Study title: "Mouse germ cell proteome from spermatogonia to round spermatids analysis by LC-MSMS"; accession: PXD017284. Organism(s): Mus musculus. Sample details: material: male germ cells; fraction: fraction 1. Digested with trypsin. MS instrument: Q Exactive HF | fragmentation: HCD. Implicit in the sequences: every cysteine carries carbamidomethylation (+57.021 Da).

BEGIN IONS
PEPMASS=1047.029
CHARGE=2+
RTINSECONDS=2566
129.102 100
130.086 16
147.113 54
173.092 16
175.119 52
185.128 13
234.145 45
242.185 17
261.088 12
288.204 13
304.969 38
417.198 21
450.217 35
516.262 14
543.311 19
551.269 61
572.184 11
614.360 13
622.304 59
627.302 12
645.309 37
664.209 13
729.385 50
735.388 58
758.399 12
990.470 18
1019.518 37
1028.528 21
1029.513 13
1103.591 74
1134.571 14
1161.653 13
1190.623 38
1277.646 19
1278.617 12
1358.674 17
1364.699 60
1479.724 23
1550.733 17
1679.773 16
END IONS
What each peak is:
- 147.113: y1 +K
- 234.145: y2 +S
- 450.217: y4 +SE
- 551.269: y5 +T
- 622.304: y6 +A
- 735.388: y7 +L
- 1103.591: y11
- 1190.623: y12 +S
- 1277.646: y13 +S
- 1364.699: y14 +S
- 1479.724: y15 +D
- 1550.733: y16 +A
- 1679.773: y17 +E
- 242.185: b2 +KL
- 543.311: b5 +TAE
- 614.360: b6 +A
- 729.385: b7 +D
- 990.470: b10 +SSS
- 1358.674: b14
- 129.102: y1-H2O
- 130.086: y1-NH3
- 173.092: TA internal
- 185.128: LA internal
Proposed sequence: KLTAEADSSSPTGILATSESK
Confidence: 99%
Modified residues: none
Elemental formula: C87H149N23O36
Share of listed intensity explained: 71%
Bond coverage: 14 of 20
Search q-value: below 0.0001